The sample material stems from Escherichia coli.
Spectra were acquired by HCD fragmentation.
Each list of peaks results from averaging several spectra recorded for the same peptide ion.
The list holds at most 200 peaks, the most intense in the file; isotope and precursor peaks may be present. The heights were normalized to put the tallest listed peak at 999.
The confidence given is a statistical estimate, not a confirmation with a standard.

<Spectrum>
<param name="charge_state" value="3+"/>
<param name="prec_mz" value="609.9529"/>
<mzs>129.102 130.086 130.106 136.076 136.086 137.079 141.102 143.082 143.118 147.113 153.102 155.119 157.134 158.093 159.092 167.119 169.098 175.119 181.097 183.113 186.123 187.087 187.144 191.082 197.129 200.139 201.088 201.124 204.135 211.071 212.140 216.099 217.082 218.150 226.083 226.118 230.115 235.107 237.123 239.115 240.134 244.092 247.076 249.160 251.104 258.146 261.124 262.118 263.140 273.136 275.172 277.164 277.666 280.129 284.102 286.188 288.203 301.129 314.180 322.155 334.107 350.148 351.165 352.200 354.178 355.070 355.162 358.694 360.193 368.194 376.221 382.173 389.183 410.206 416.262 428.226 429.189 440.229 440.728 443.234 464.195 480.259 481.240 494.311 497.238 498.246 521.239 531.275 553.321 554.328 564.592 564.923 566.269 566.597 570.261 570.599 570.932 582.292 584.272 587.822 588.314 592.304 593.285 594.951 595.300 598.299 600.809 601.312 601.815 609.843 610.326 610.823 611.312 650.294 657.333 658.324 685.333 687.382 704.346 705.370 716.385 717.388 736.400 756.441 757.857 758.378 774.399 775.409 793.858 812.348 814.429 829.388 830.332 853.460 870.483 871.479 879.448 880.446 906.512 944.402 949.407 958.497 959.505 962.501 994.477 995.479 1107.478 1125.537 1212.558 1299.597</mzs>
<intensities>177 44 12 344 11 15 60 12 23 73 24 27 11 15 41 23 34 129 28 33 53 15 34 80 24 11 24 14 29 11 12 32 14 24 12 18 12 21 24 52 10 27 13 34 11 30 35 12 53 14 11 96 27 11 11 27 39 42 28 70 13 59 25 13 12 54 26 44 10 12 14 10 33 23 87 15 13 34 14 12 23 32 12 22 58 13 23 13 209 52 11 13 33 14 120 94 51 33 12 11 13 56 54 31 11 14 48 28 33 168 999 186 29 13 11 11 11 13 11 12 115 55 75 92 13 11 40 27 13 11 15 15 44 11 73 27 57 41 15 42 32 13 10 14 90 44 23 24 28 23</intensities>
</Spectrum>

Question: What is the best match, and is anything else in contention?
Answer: KANT(gg)SSMDYYHQLR
Estimated probability: 0.99

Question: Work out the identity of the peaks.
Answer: [(136.076, "immonium Y"), (137.079, "immonium Y isotope"), (158.093, "y1-NH3"), (175.119, "y1"), (183.113, "b2-NH3"), (200.139, "b2"), (277.164, "y4++"), (277.666, "y4++ isotope"), (286.188, "a3"), (288.203, "y2"), (314.180, "b3"), (334.107, "internal SMD"), (358.694, "y5++"), (416.262, "y3"), (429.189, "internal YHQ"), (440.229, "y6++"), (440.728, "y6++ isotope"), (464.195, "internal YYH"), (553.321, "y4"), (554.328, "y4 isotope"), (598.299, "b5-H2O"), (650.294, "y10++"), (685.333, "b6-H2O"), (716.385, "y5"), (717.388, "y5 isotope"), (879.448, "y6"), (880.446, "y6 isotope"), (949.407, "b8"), (994.477, "y7"), (995.479, "y7 isotope"), (1212.558, "y9")]